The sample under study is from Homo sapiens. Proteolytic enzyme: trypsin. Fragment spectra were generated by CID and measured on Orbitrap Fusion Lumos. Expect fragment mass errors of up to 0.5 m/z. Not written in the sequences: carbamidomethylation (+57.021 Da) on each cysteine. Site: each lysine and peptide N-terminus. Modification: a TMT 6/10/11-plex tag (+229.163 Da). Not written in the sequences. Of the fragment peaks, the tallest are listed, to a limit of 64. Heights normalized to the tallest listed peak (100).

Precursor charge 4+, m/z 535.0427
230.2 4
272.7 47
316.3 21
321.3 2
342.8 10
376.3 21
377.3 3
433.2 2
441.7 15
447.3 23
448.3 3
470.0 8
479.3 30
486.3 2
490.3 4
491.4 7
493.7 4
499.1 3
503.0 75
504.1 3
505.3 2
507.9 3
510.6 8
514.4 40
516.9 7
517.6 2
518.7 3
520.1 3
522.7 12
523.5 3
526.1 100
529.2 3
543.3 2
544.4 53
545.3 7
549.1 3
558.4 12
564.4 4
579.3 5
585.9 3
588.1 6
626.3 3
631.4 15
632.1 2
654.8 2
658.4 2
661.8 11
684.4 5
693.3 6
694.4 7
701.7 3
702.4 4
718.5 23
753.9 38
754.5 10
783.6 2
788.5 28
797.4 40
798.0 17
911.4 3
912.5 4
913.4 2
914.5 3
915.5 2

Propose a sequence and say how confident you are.
M(ox)HPSLSHSEALASPAK - 0.99

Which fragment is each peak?
503.0 (b12³⁺), 544.4 (y3), 272.7 (y3²⁺), 514.4 (b2), 797.4 (b13²⁺), 753.9 (b12²⁺), 479.3 (b11³⁺), 788.5 (b13-H2O²⁺), 447.3 (y2), 718.5 (b11²⁺), 316.3 (y4²⁺), 376.3 (y1), 441.7 (b10³⁺), 631.4 (y4), 661.8 (b10²⁺), 545.3 (y3 M+1), 702.4 (y5), 626.3 (b9²⁺), 448.3 (y2 M+1), 486.3 (a2)

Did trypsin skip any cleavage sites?
None were missed.

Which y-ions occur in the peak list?
y1, y2, y3, y4 and y5.

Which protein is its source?
Rapamycin-insensitive companion of mTOR (RICTOR, Q6R327), residues 1341 to 1356.

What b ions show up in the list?
b2, b9, b10, b11, b12 and b13.